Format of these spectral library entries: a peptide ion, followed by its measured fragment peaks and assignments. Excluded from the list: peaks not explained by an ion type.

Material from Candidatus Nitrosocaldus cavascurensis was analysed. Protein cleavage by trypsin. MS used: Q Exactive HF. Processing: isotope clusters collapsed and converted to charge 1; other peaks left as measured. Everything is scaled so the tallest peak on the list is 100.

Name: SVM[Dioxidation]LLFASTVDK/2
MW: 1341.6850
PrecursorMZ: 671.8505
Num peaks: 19
120.081 8 immonium F
129.102 10 y1-H2O
147.113 11 y1
159.113 94 a2
187.108 37 b2
249.127 20 internal-M[Dioxidation]L-CO
262.139 13 y2
277.121 19 internal-M[Dioxidation]L
350.138 100 b3
361.207 7 y3
390.204 7 internal-M[Dioxidation]LL
462.258 6 y4
463.221 13 b4
549.287 11 y5
620.325 22 y6
767.392 77 y7
880.478 43 y8
993.554 27 y9
1156.590 54 y10
Confidence in the match: 90%

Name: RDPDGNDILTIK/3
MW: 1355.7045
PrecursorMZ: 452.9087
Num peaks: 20
112.087 6 immonium R-NH3
129.102 30 y1-H2O
130.086 18 y1-NH3
147.113 46 y1
187.144 17 internal-LT-CO
215.139 14 internal-LT
260.197 31 y2
272.135 61 b2
361.244 48 y3
369.188 22 b3
456.317 18 y4-H2O
474.328 100 y4
484.215 58 b4
541.236 38 b5
587.412 19 y5
655.279 18 b6
702.440 24 y6
752.294 16 b7-H2O
753.281 30 b7-NH3
770.306 76 b7
Confidence in the match: 99%